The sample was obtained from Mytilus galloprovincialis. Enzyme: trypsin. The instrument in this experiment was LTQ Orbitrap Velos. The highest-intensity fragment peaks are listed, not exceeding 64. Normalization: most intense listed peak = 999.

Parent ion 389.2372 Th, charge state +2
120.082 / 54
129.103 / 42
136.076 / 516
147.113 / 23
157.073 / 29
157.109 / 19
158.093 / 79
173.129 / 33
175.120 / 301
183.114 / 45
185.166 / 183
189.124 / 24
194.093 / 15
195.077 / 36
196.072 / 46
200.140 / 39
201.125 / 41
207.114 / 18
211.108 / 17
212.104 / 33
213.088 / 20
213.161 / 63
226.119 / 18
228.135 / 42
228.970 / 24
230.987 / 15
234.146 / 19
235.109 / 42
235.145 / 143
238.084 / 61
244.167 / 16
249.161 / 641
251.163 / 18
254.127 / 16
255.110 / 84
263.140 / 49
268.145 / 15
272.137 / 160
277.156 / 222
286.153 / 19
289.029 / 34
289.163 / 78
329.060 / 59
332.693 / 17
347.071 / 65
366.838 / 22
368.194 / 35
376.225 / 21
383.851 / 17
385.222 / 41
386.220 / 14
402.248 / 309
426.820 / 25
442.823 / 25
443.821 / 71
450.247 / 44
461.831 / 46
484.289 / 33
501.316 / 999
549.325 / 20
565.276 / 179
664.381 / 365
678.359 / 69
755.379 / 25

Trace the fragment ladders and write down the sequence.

The neutral mass of the precursor (m/z 389.2372, 2+) is 776.460 Da.

From a start of water plus a proton (19.018), the y ions read from the C-terminal end:
y1 175.120: +156.102 = R
y? 289.163: +114.043 = tentatively N, or G + G
y? 402.248: +113.085 = L/I
y? 501.316: +99.068 = V
y? 664.381: +163.065 = Y
From the last y ion to the whole peptide (MH+): 113.09 = L/I

Reading the b ions from the N-terminus, with a proton (1.007) as the start:
b2 277.156: +276.149 = a gap consistent with L/I + Y
b3 376.225: +99.069 = V

Result: LYVL(114.043 Da)R, incomplete where a mass is shown. L is written for L/I.

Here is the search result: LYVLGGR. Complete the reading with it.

114.043 Da is GG, whose residues add up to 114.043.
Whole peptide: calculated 776.454 Da, measured 776.460.

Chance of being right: 0.90
Ions assigned: 501.316 -> y5; 249.161 -> a2; 136.076 -> immonium Y; 664.381 -> y6; 402.248 -> y4; 175.120 -> y1; 277.156 -> b2; 185.166 -> int(VL-CO); 272.137 -> y3-NH3; 235.145 -> int(YV-CO); 158.093 -> y1-NH3; 289.163 -> y3; 213.161 -> int(VL); 263.140 -> int(YV); 228.135 -> int(LGG); 385.222 -> y4-NH3; 484.289 -> y5-NH3; 376.225 -> b3; 157.109 -> y1-H2O; 251.163 -> y5++; 332.693 -> y6++